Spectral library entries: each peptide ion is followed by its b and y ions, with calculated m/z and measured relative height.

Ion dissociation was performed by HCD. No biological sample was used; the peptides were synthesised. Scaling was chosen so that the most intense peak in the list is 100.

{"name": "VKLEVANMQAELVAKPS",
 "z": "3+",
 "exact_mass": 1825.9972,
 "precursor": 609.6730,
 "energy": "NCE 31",
 "ions": [[203.103,100.0,"y2+"],[501.303,52.0,"y5+"],[402.235,46.0,"y4+"],[754.446,37.0,"b7+"],[331.198,34.0,"y3+"],[614.387,34.0,"y6+"],[814.467,26.0,"y8+"],[743.430,19.0,"y7+"],[569.366,14.0,"b5+"],[885.486,14.0,"b8+"],[228.171,13.0,"b2+"],[470.297,13.0,"b4+"],[640.403,12.0,"b6+"],[443.247,10.0,"b8++"],[1213.625,10.0,"b11+"],[377.727,7.0,"b7++"],[542.795,7.0,"b10++"],[507.276,6.0,"b9++"],[1013.545,6.0,"b9+"],[251.155,5.0,"y5++"],[307.697,5.0,"y6++"],[1084.582,5.0,"b10+"],[341.255,4.0,"b3+"],[607.316,4.0,"b11++"],[942.525,4.0,"y9+"],[663.858,3.0,"b12++"],[471.766,2.0,"y9++"],[1326.709,2.0,"b12+"],[106.050,1.0,"y1+"],[1425.777,1.0,"b13+"]]}

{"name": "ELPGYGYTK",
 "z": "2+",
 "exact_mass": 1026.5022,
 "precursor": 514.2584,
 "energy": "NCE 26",
 "ions": [[393.195,100.0,"y7++"],[785.383,42.0,"y7+"],[243.134,9.0,"b2+"],[688.330,7.0,"y6+"],[468.245,3.0,"y4+"],[631.309,3.0,"y5+"],[147.113,2.0,"y1+"]]}

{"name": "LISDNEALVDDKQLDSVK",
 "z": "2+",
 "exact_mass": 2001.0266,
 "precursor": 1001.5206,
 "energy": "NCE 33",
 "ions": [[1047.532,100.0,"y9+"],[1146.600,94.0,"y10+"],[1259.684,67.0,"y11+"],[888.437,63.0,"y16++"],[1330.721,61.0,"y12+"],[932.505,47.0,"y8+"],[817.478,42.0,"y7+"],[333.213,39.0,"y3+"],[227.175,38.0,"b2+"],[561.324,32.0,"y5+"],[448.240,31.0,"y4+"],[147.113,26.0,"y1+"],[743.357,26.0,"b7+"],[689.383,25.0,"y6+"],[787.407,24.0,"y14++"],[944.979,13.0,"y17++"],[665.864,12.0,"y12++"],[1459.764,11.0,"y13+"],[246.181,9.0,"y2+"],[844.921,9.0,"y15++"],[314.207,8.0,"b3+"],[429.234,8.0,"b4+"],[730.386,8.0,"y13++"],[1441.717,8.0,"b13+"],[543.277,7.0,"b5+"],[856.441,7.0,"b8+"],[1573.807,7.0,"y14+"],[1775.866,7.0,"y16+"],[955.509,6.0,"b9+"],[573.804,2.0,"y10++"],[835.418,2.0,"b15++"],[1185.563,2.0,"b11+"],[1688.834,2.0,"y15+"]]}

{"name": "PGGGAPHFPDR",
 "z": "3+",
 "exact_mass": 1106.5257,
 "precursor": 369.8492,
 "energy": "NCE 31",
 "ions": [[175.119,100.0,"y1+"],[387.199,89.0,"y3+"],[534.267,77.0,"y4+"],[340.162,46.0,"b5+"],[384.693,43.0,"y6++"],[437.214,37.0,"b6+"],[768.379,35.0,"y6+"],[336.167,30.0,"y5++"],[671.326,25.0,"y5+"],[287.640,23.0,"b7++"],[505.744,14.0,"y10++"],[477.233,11.0,"y9++"],[155.081,10.0,"b2+"],[574.273,7.0,"b7+"],[212.103,6.0,"b3+"],[269.124,6.0,"b4+"],[290.146,6.0,"y2+"],[448.722,3.0,"y8++"],[194.103,1.0,"y3++"],[361.174,1.0,"b8++"]]}

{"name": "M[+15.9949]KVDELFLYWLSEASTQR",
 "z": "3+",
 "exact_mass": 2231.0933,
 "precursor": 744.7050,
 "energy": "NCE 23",
 "ions": [[778.369,100.0,"y7+"],[671.331,41.0,"b10++"],[491.257,39.0,"y4+"],[891.453,39.0,"y8+"],[562.294,35.0,"y5+"],[1155.575,31.0,"b9+"],[691.337,28.0,"y6+"],[727.873,25.0,"b11++"],[992.512,23.0,"b8+"],[578.291,20.0,"b9++"],[404.225,18.0,"y3+"],[1077.532,18.0,"y9+"],[879.428,15.0,"b7+"],[496.760,14.0,"b8++"],[539.270,12.0,"y9++"],[871.429,11.0,"b14++"],[871.941,10.0,"y14++"],[771.389,8.0,"b12++"],[978.989,8.0,"y16++"],[1341.655,8.0,"b10+"],[620.801,7.0,"y10++"],[732.360,7.0,"b6+"],[303.178,6.0,"y2+"],[446.230,6.0,"y8++"],[835.910,6.0,"b13++"],[1240.596,6.0,"y10+"],[175.119,5.0,"y1+"],[440.218,5.0,"b7++"],[929.455,5.0,"y15++"],[914.945,4.0,"b15++"],[389.688,2.0,"y7++"],[619.276,2.0,"b5+"],[677.344,2.0,"y11++"],[375.206,1.0,"b3+"]]}

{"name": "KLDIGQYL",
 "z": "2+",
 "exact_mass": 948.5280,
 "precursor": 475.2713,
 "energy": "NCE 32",
 "ions": [[132.102,100.0,"y1+"],[655.377,100.0,"b6+"],[295.165,68.0,"y2+"],[818.441,32.0,"b7+"],[470.297,30.0,"b4+"],[357.213,27.0,"b3+"],[527.319,27.0,"b5+"],[242.186,6.0,"b2+"],[264.163,5.0,"b5++"],[480.245,3.0,"y4+"]]}

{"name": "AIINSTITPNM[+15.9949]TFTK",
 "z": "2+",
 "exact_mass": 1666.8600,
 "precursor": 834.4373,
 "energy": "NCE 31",
 "ions": [[854.408,100.0,"y7+"],[955.455,82.0,"y8+"],[185.128,60.0,"b2+"],[1068.539,33.0,"y9+"],[1169.587,22.0,"y10+"],[1256.619,22.0,"y11+"],[1370.662,21.0,"y12+"],[298.213,19.0,"b3+"],[412.255,12.0,"b4+"],[496.277,10.0,"y4+"],[248.160,8.0,"y2+"],[395.229,8.0,"y3+"],[643.312,6.0,"y5+"],[757.355,6.0,"y6+"],[147.113,5.0,"y1+"],[427.707,4.0,"y7++"],[478.231,4.0,"y8++"],[499.287,4.0,"b5+"],[600.335,4.0,"b6+"],[1483.746,4.0,"y13+"]]}

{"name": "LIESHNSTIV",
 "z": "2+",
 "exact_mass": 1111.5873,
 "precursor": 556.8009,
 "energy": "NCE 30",
 "ions": [[882.432,100.0,"b8+"],[118.086,40.0,"y1+"],[231.170,39.0,"y2+"],[227.175,31.0,"b2+"],[886.427,31.0,"y8+"],[995.516,20.0,"b9+"],[781.384,15.0,"b7+"],[694.352,14.0,"b6+"],[441.719,8.0,"b8++"],[391.196,7.0,"b7++"]]}

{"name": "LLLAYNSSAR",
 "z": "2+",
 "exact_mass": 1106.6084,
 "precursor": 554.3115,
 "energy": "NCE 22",
 "ions": [[227.175,100.0,"b2+"],[441.227,52.0,"y8++"],[881.448,50.0,"y8+"],[768.363,36.0,"y7+"],[340.259,32.0,"b3+"],[697.326,30.0,"y6+"],[411.297,16.0,"b4+"],[534.263,16.0,"y5+"],[497.769,8.0,"y9++"],[420.220,7.0,"y4+"],[333.188,3.0,"y3+"],[349.167,3.0,"y6++"],[574.360,3.0,"b5+"],[175.119,2.0,"y1+"],[246.156,2.0,"y2+"],[994.532,2.0,"y9+"]]}

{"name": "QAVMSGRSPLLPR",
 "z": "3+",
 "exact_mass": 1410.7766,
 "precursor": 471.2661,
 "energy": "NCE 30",
 "ions": [[557.313,100.0,"y10++"],[491.793,81.0,"y9++"],[606.848,69.0,"y11++"],[642.366,22.0,"y12++"],[448.277,17.0,"y8++"],[595.393,8.0,"y5+"],[682.425,7.0,"y6+"],[175.119,6.0,"y1+"],[200.103,6.0,"b2+"],[272.172,6.0,"y2+"],[385.256,4.0,"y3+"],[299.171,3.0,"b3+"],[498.340,2.0,"y4+"]]}

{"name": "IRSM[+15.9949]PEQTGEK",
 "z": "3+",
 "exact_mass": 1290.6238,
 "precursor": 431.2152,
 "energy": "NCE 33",
 "ions": [[504.260,100.0,"b4+"],[147.113,36.0,"y1+"],[434.225,31.0,"y4+"],[562.283,26.0,"y5+"],[357.224,25.0,"b3+"],[252.634,17.0,"b4++"],[333.177,17.0,"y3+"],[788.378,15.0,"y7+"],[394.693,11.0,"y7++"],[270.192,10.0,"b2+"],[365.681,7.0,"b6++"],[276.155,5.0,"y2+"],[691.326,5.0,"y6+"],[730.355,5.0,"b6+"]]}

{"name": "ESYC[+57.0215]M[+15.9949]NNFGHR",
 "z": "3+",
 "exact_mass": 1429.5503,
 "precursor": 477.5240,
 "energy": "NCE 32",
 "ions": [[369.199,100.0,"y3+"],[526.213,68.0,"y8++"],[516.268,57.0,"y4+"],[744.354,41.0,"y6+"],[175.119,37.0,"y1+"],[630.311,27.0,"y5+"],[446.198,26.0,"y7++"],[312.178,24.0,"y2+"],[607.745,14.0,"y9++"],[891.389,12.0,"y7+"],[372.680,9.0,"y6++"],[258.638,8.0,"y4++"],[217.082,5.0,"b2+"],[315.659,5.0,"y5++"],[185.103,4.0,"y3++"],[156.593,3.0,"y2++"],[651.261,3.0,"y10++"],[1051.420,3.0,"y8+"],[540.176,2.0,"b4+"]]}